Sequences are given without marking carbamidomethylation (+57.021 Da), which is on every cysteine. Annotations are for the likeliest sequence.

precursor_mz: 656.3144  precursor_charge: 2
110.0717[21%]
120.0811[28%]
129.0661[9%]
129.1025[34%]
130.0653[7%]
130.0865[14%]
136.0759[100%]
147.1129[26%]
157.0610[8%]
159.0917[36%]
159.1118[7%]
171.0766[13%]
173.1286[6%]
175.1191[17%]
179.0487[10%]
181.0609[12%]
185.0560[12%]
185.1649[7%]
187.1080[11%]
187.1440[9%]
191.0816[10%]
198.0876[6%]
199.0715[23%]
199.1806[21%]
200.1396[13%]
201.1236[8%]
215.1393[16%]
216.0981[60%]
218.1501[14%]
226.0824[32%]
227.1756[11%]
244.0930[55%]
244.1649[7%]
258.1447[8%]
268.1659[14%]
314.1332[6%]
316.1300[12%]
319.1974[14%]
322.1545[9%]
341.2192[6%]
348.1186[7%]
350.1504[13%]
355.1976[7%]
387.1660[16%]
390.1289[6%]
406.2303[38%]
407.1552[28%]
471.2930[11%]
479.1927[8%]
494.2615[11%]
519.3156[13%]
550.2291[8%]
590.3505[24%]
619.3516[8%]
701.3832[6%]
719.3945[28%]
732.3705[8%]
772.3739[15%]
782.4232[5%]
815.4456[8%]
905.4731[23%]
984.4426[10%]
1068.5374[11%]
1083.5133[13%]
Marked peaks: 147.1129: y1 +K; 218.1501: y2 +A; 319.1974: y3 +T; 406.2303: y4 +S; 519.3156: y5 +I; 590.3505: y6 +A; 719.3945: y7 +E; 905.4731: y8 +W; 1068.5374: y9 +Y; 244.0930: b2 +NE; 407.1552: b3 +Y; 129.1025: y1-18; 130.0865: y1-17; 200.1396: y2-18; 201.1236: y2-17; 701.3832: y7-18; 226.0824: b2-18; 390.1289: b3-17; 216.0981: a2; 316.1300: internal WE; 322.1545: internal YW-28; 350.1504: internal YW; 387.1660: internal WEA; 479.1927: internal EYW; 550.2291: internal YWEA; 136.0759: Imm-Y; 159.0917: Imm-W
Likeliest peptide: NEYWEAISTAK 99%
Calculated mass: 1310.6143 Da
Mass error: -0.0 ppm
Matched intensity: 61%
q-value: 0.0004
Observed mass: 1310.614 Da
Order taken from the database: N1-E2

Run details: Species in the dataset: Spodoptera frugiperda and Trichoplusia ni. The sample: strain: Sf21; material: cells; extract: tryptic peptides, high pH reversed-phase prefractionated; method: MaxQuant Andromeda peak list, HCD FTMS. The protease here was trypsin. Fragment m/z values are singly charged equivalents where a charge could be assigned, and as recorded otherwise.